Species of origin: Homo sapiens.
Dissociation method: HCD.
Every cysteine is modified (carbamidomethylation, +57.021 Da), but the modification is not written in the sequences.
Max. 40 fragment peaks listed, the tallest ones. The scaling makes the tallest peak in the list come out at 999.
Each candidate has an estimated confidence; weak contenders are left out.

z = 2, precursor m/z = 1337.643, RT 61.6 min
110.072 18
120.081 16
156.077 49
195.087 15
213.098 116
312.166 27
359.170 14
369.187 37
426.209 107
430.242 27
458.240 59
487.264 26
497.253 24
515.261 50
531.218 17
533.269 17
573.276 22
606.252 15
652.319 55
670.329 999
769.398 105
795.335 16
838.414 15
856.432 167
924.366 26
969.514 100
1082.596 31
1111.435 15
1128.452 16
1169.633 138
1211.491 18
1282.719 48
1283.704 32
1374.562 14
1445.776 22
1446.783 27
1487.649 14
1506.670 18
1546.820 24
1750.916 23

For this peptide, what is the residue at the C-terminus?
Histidine [H].

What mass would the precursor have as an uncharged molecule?
Neutral mass: 2673.271 Da; formula: (m/z − 1.00728) × 2.

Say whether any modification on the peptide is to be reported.
The answer is no.

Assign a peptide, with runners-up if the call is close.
{"TSSGSFGGNEGFTYISLLSVPFGGVGH": "firm"}

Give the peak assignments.
y1: 156.077
y2: 213.098
y3: 312.166
y4: 369.187
y5: 426.209
y6: 573.276
y7: 670.329
y8: 769.398
y9: 856.432
y10: 969.514
y11: 1082.596
y12: 1169.633
y13: 1282.719
y14: 1445.776
y15: 1546.820
y17: 1750.916
b10: 924.366
b12: 1128.452
y2-H2O: 195.087
y9-H2O: 838.414
b7-H2O: 606.252
b12-NH3: 1111.435
b13-H2O: 1211.491
b14-H2O: 1374.562
b15-H2O: 1487.649
int(PFGG): 359.170
int(PFGGV): 458.240
int(PFGGVG): 515.261
Imm-H: 110.072
Imm-F: 120.081
y14 isotope: 1446.783

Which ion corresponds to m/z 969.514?
Identity of m/z 969.514: y10 - the last 10 residues (LSVPFGGVGH), charge 1+.

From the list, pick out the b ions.
b10 and b12.

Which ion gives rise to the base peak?
The ion at m/z 670.329 is y7, corresponding to the last 7 residues (PFGGVGH), charge 1+.